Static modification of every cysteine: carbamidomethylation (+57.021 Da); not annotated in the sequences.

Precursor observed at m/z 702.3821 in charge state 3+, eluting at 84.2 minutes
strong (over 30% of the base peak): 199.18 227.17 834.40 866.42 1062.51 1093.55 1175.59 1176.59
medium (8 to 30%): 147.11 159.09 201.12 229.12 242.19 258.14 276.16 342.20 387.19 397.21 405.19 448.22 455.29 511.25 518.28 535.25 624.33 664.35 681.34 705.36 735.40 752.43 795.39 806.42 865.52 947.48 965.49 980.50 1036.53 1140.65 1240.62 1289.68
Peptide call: IKPVAENIFGAVANYLEEK
Chance of being right: 99%
Chemical formula: C97H153N23O29; Precursor mass error: +1.9 ppm; Intensity explained: 45%; Residues the ladder does not order: I1-K2, P3-N7
Annotated peaks: 147.11 [y1] | 242.19 [b2] | 258.14 [y2-H2O] | 276.16 [y2] | 387.19 [y3-H2O] | 397.21 [internal-PVAE] | 405.19 [y3] | 448.22 [internal-VANY] | 511.25 [internal-PVAEN] | 518.28 [y4] | 624.33 [internal-PVAENI] | 681.34 [y5] | 735.40 [b7-NH3] | 752.43 [b7] | 795.39 [y6] | 865.52 [b8] | 866.42 [y7] | 947.48 [y8-H2O] | 965.49 [y8] | 1036.53 [y9] | 1093.55 [y10] | 1140.65 [b11] | 1240.62 [y11]

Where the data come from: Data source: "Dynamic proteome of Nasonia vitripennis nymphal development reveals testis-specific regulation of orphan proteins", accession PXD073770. Sample origin: Nasonia vitripennis. Proteins were digested with trypsin. Instrument used: Q Exactive HF.